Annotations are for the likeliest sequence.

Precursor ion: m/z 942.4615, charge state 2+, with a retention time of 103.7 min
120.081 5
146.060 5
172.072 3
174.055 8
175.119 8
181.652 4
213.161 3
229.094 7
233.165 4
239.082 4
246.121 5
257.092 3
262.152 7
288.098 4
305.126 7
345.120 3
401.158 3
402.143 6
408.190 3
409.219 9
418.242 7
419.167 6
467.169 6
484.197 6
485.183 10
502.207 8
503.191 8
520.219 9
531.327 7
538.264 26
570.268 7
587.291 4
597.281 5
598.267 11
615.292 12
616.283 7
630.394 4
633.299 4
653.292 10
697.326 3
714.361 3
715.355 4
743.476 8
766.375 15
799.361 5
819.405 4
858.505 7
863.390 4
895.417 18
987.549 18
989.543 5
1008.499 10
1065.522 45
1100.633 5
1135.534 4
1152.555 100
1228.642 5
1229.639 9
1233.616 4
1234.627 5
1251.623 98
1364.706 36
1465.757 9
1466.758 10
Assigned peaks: 120.08 = imm. F, 172.07 = internal-GN, 175.12 = y1, 213.16 = internal-IV, 229.09 = b3, 262.15 = y2, 305.13 = internal-NW[+3.9949], 401.16 = b4-H2O, 402.14 = b4-NH3, 409.22 = y3, 419.17 = b4, 502.21 = b5-H2O, 503.19 = b5-NH3, 520.22 = b5, 538.26 = y4, 615.29 = b6-H2O, 633.30 = b6, 653.29 = y5, 714.36 = b7-H2O, 766.38 = y6, 819.41 = b8, 895.42 = y7, 1008.50 = y8, 1065.52 = y9, 1135.53 = y10-NH3, 1152.56 = y10, 1233.62 = y11-H2O, 1234.63 = y11-H2O iso1, 1251.62 = y11, 1364.71 = y12, 1465.76 = y13, 1466.76 = y13 iso1
Match: GGNW[+3.9949]TIVSGLEIDEFSR 90%
Precursor error: +1.2 ppm | Explained intensity: 72% | From protein: Malate dehydrogenase (mdh, P9WK13) | Position in protein: 290-306 | Taxon: Mycobacterium tuberculosis | Stretches of unproven order: G1-N3

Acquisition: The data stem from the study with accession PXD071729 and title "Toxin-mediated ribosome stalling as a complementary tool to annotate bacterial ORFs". Sample organism: Mycobacterium tuberculosis H37Rv. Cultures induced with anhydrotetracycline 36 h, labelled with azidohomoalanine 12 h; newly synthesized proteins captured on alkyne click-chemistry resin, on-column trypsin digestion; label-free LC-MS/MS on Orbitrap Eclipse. The enzyme used for digestion was trypsin. Measurements were performed with Orbitrap Eclipse as the instrument.